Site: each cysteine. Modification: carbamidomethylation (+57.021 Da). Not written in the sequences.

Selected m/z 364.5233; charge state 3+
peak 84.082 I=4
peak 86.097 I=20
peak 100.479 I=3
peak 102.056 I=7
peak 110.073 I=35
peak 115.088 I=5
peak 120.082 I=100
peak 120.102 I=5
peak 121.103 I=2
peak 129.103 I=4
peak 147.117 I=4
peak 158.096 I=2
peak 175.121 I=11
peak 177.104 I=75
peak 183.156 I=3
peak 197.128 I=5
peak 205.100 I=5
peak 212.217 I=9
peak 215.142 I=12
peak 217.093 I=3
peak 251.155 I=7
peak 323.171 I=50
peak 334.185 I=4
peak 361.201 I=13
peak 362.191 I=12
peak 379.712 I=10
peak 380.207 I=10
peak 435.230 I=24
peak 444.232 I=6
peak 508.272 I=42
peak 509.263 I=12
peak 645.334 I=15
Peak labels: 175.12 y1 +R | 361.20 y2 +W | 508.27 y3 +F | 645.33 y4 +H | 323.17 y4 2+ | 379.71 y5 2+ +L | 444.23 y6 2+ +E | 205.10 b2 +GF | 158.10 y1-NH3 | 435.23 y6-H2O 2+ | 509.26 y7-NH3 2+ | 177.10 a2 | 251.16 internal LH | 86.10 imm. L/I | 102.06 imm. E | 110.07 imm. H | 120.08 imm. F
Sequences that fit:
1) GFELHFWR (confidence 0.99)
Modifications: none
Monoisotopic mass: 1090.5348 Da
Mass error: +12.1 ppm
Explained intensity: 84%
Cleavages seen: 6 of 7
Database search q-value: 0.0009
From protein: Testin (TES, Q9UGI8)
Protein's organism: Homo sapiens
Order not shown by the fragments: G1-F2

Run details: The origin of the sample is Homo sapiens. Conditions of this sample: strain: HK-2; material: cells. Protease used: trypsin. The peptide ions were fragmented by HCD; the mass spectrometer was Q Exactive.